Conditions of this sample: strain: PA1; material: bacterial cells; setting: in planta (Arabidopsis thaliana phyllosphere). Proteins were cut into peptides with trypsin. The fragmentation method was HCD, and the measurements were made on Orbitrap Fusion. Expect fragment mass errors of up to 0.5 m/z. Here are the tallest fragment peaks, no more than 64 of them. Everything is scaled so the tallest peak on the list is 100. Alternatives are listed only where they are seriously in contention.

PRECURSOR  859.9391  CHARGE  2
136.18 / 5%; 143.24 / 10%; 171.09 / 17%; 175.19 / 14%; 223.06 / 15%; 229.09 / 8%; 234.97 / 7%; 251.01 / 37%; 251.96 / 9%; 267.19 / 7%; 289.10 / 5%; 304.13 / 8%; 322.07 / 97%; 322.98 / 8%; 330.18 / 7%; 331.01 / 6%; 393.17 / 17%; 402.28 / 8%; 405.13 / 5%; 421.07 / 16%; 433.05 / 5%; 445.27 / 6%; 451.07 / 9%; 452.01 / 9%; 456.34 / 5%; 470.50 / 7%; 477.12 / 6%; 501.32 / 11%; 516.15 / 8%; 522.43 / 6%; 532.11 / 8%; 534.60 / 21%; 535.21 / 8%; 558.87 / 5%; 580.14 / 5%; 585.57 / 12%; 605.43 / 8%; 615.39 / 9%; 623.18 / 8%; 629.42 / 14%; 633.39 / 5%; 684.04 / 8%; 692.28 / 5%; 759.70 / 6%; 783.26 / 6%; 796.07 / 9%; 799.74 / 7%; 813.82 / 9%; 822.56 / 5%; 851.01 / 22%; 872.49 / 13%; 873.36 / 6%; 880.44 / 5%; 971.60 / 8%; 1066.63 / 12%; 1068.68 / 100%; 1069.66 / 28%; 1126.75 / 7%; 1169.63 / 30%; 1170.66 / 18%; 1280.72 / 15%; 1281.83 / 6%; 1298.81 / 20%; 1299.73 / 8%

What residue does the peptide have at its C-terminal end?
R (arginine).

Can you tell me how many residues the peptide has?
It contains 15 residues.

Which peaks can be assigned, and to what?
1068.68  y9
322.07  b3
251.01  b2
1169.63  y10
1069.66  y9 13C
851.01  precursor-H2O^2
1298.81  y11
1170.66  y10 13C
393.17  a4
421.07  b4
223.06  a2
1280.72  y11-H2O
175.19  y1
629.42  y5
872.49  y7
585.57  y10^2
501.32  y4
402.28  y3
532.11  b5-H2O
971.60  y8
304.13  b3-H2O
623.18  a6
1281.83  y11-H2O 13C
873.36  y7 13C
522.43  a5
136.18  Y immonium
633.39  b6-H2O

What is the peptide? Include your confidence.
SYAVETPVNEQVNLR - 0.99

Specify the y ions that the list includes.
y1, y3, y4, y5, y7, y8, y9, y10 and y11.

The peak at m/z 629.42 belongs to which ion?
Ion: y5. m/z: 629.42. Corresponds to the last 5 residues (QVNLR), charge 1+.